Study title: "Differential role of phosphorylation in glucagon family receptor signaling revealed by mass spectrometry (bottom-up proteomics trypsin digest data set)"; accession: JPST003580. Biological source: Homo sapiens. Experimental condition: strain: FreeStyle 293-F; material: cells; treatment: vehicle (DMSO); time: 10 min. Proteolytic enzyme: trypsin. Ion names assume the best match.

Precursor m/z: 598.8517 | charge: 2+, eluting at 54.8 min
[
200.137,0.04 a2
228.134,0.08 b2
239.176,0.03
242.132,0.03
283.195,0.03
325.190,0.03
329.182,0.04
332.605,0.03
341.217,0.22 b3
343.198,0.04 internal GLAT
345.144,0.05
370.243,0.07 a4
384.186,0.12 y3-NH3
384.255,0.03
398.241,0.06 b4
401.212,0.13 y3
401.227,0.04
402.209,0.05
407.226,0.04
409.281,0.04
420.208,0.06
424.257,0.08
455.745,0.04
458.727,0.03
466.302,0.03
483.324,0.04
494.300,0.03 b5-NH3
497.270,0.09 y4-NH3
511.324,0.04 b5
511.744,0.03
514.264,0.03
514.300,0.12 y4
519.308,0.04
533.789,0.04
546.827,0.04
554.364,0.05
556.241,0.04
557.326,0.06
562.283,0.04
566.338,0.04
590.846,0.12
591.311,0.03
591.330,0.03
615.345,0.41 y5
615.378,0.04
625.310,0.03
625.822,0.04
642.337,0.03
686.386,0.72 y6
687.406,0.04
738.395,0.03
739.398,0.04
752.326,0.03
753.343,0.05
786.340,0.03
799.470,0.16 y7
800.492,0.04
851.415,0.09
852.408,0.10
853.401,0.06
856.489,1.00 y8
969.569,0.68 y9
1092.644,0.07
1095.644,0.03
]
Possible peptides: {"NLLGLATLPER": "99%"}
Elemental formula: C53H93N15O16
Error: -3.0 ppm
Matched intensity: 66%
Protein: Glucagon receptor (GCGR, P47871)
Location: 251-261
Neutral mass: 1195.689 Da
Peptide ends: one end was not made by the enzyme
Residues whose order the peaks leave open: N1-L2, P9-R11